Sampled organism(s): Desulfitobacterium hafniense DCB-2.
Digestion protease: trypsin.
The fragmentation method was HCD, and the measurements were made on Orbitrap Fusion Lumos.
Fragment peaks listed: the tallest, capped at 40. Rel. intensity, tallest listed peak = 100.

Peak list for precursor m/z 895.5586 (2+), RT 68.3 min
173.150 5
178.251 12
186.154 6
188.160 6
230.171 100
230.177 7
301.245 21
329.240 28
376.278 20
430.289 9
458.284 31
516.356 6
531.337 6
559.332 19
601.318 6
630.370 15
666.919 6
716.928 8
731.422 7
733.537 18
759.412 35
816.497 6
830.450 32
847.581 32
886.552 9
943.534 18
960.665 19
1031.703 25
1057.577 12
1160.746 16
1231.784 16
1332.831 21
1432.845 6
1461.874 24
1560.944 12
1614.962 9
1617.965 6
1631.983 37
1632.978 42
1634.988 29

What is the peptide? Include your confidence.
(+229.16)-VETAEAINK(+229.16)K(+229.16) [99%]

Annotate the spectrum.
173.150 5 unknown
178.251 12 unknown
186.154 6 unknown
188.160 6 unknown
230.171 100 intact tag
230.177 7 unknown
301.245 21 a1
329.240 28 b1
376.278 20 y1
430.289 9 a2
458.284 31 b2
516.356 6 y5++
531.337 6 a3
559.332 19 b3
601.318 6 unknown
630.370 15 b4
666.919 6 y8++
716.928 8 unknown
731.422 7 a5
733.537 18 y2
759.412 35 b5
816.497 6 unknown
830.450 32 b6
847.581 32 y3
886.552 9 precursor-H2O++
943.534 18 b7
960.665 19 y4
1031.703 25 y5
1057.577 12 b8
1160.746 16 y6
1231.784 16 y7
1332.831 21 y8
1432.845 6 unknown
1461.874 24 y9
1560.944 12 unknown
1614.962 9 unknown
1617.965 6 unknown
1631.983 37 unknown
1632.978 42 unknown
1634.988 29 unknown

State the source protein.
Putative cell wall binding repeat 2-containing protein (Dhaf_4483, B8FWI6), residues 139 to 148.

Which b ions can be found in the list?
b1, b2, b3, b4, b5, b6, b7 and b8.

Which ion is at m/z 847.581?
The peak at m/z 847.581 comes from y3, that is, the last 3 residues (NKK), charge 1+.